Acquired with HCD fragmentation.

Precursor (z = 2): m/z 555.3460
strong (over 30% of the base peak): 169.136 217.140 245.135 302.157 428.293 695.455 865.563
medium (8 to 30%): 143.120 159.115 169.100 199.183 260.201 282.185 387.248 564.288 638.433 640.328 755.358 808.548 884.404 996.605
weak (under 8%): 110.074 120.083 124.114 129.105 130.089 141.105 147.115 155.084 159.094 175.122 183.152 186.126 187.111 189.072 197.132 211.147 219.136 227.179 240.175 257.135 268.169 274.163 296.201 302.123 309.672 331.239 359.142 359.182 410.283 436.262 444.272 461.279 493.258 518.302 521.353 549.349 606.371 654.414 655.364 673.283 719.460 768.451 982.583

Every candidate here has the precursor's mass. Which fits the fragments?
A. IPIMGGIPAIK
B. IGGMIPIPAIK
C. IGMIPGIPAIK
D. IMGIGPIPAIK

D, which is IMGIGPIPAIK. Series b and y, matched ions: 6 for A, 7 for B, 7 for C and 10 for D.

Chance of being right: 0.99
Labelled peaks:
129.105 → y(1)-H2O
130.089 → y(1)-NH3
141.105 → internal PA-CO
147.115 → y(1)
155.084 → internal GP
169.100 → internal PA
183.152 → internal PI-CO
189.072 → internal MG
211.147 → internal PI
217.140 → a(2)
245.135 → b(2)
260.201 → y(2)
268.169 → internal IGP
274.163 → a(3)
282.185 → internal IPA
302.157 → b(3)
331.239 → y(3)
359.182 → internal MGIG
410.283 → y(4)-H2O
428.293 → y(4)
638.433 → y(6)
695.455 → y(7)
808.548 → y(8)
865.563 → y(9)
996.605 → y(10)